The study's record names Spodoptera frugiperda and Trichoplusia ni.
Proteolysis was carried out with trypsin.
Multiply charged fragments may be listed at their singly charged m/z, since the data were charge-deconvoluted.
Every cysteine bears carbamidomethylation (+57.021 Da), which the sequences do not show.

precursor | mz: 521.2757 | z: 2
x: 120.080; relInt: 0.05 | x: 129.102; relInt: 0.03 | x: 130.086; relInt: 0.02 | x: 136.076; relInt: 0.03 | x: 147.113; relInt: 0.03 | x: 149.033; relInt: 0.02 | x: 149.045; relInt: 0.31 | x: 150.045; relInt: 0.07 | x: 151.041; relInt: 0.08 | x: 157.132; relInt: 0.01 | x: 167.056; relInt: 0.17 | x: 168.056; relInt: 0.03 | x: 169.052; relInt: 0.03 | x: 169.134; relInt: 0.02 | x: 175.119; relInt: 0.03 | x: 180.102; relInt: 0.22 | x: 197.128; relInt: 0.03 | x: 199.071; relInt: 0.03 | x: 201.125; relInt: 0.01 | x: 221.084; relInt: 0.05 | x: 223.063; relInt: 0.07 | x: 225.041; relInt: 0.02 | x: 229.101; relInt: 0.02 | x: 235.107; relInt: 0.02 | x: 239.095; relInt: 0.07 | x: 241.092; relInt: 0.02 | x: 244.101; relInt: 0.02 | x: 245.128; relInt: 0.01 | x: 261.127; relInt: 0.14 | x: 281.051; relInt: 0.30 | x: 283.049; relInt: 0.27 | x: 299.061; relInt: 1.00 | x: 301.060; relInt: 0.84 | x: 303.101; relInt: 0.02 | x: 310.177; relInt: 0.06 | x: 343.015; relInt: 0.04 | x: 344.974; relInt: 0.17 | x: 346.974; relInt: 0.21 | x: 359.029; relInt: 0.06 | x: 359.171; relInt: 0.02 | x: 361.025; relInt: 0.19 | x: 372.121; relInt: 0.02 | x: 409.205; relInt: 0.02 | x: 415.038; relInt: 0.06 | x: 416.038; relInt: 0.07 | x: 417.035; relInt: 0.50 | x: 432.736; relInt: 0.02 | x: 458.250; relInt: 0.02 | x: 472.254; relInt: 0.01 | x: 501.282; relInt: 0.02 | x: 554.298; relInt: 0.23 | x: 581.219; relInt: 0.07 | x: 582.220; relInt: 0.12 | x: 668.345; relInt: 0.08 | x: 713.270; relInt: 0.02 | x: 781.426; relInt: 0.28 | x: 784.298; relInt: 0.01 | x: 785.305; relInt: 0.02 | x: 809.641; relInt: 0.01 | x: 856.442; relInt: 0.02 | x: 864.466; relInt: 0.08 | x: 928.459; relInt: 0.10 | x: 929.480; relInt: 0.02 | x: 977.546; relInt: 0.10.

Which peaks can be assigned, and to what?
147.113 is y1; 310.177 is y2; 554.298 is y4; 668.345 is y5; 781.426 is y6; 928.459 is y7; 261.127 is b2; 129.102 is y1-H2O; 130.086 is y1-NH3; 864.466 is y7-CH4SO; 197.128 is b2-CH4SO; 120.080 is imm. F; 136.076 is imm. Y

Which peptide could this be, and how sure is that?
LM(ox)LNPFYK [very high, 99%]